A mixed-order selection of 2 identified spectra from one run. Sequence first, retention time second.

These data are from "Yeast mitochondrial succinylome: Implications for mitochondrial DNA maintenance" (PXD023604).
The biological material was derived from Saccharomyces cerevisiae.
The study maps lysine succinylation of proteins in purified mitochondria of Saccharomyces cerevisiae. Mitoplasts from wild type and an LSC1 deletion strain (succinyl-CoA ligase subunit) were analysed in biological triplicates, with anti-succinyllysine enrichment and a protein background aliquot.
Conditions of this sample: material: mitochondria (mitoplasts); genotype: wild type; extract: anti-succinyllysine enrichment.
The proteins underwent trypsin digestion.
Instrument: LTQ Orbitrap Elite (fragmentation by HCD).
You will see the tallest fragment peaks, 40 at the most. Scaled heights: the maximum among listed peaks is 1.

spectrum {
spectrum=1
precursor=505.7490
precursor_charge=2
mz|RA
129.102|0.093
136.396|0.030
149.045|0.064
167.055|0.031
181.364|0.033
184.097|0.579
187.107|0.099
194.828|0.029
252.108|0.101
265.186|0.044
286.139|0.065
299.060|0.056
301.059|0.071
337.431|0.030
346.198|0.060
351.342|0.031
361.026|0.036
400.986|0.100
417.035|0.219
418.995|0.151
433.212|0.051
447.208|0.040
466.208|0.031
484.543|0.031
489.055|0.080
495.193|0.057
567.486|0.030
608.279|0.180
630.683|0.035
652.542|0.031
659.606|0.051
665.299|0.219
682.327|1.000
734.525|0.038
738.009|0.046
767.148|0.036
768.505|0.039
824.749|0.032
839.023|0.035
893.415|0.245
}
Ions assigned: 252.108 b2; 286.139 int DIG; 346.198 y2; 447.208 b8²⁺; 495.193 b5; 608.279 b6; 665.299 b7; 893.415 b8
Candidate sequences:
* NHGADIGK(succ)V (prob. 90%)
Retention time: 64.5 min

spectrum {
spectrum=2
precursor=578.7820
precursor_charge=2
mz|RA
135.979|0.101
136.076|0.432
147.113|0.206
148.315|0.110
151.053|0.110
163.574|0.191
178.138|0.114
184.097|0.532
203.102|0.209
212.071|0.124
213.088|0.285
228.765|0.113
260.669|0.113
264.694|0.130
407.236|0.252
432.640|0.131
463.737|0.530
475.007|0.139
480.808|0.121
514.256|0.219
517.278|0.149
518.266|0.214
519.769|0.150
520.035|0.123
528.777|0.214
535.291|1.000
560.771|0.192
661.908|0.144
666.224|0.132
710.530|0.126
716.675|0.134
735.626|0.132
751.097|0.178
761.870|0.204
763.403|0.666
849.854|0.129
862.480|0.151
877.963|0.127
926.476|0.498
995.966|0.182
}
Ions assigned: 136.076 Imm-Y; 147.113 y1; 203.102 a2; 213.088 b2-H2O; 407.236 y3; 463.737 y6²⁺; 514.256 y7²⁺; 517.278 y4-H2O; 518.266 y4-NH3; 535.291 y4; 763.403 y5
Candidate sequences:
* ETYK(succ)QM(ox)LK (prob. 90%)
Retention time: 66.2 min